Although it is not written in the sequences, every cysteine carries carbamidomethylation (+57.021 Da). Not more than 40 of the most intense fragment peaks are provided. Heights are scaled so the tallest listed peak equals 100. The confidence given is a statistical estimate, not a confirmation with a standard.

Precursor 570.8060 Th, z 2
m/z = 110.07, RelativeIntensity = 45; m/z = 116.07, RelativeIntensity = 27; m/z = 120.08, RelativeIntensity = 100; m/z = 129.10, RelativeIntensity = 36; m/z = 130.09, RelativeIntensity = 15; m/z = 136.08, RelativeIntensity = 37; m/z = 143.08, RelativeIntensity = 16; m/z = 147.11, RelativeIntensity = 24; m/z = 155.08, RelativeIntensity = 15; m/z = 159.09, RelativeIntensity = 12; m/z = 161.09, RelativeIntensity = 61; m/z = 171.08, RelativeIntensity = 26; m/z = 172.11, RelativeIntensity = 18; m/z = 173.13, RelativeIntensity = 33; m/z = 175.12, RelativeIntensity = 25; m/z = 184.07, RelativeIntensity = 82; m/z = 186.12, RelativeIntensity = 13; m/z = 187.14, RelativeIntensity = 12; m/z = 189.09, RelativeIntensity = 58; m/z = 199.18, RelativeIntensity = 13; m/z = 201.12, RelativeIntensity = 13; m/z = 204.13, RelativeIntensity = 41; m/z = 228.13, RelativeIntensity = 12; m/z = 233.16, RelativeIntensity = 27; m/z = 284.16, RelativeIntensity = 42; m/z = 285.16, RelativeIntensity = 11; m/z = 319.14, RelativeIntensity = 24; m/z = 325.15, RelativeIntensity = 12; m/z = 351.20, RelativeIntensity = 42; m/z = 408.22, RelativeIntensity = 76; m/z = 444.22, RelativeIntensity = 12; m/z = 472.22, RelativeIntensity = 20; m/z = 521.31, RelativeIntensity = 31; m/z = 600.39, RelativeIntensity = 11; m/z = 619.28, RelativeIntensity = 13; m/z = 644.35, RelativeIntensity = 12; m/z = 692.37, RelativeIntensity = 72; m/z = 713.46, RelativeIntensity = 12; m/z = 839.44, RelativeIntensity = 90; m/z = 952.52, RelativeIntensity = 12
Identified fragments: y1 at 147.11 | y2 at 204.13 | y3 at 351.20 | y4 at 408.22 | y5 at 521.31 | y7 at 692.37 | y8 at 839.44 | y9 at 952.52 | b2 at 189.09 | y1-H2O at 129.10 | y1-NH3 at 130.09 | y2-H2O at 186.12 | b2-H2O at 171.08 | b3-H2O at 284.16 | a2 at 161.09 | SI-CO internal at 173.13 | SI internal at 201.12 | NL internal at 228.13 | FGN internal at 319.14 | imm F at 120.08
Assignment: TSIFGNLGFGK
Assignment confidence: almost certain
Modifications: none; Molecular formula: C53H81N13O15; Backbone bonds with an ion: 8 of 10; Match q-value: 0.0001; From protein: PH domain-containing protein (NCU00935, Q7SFB2); Residues: 293-303; Observed mass: 1139.597 Da; Order taken from the database: T1-S2, G5-N6

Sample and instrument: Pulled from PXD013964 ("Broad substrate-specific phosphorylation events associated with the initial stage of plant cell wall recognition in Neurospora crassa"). Sample species: Neurospora crassa. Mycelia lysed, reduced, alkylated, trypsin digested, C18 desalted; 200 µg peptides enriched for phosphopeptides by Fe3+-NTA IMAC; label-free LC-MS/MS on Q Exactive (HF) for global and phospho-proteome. The peptides result from digestion with trypsin.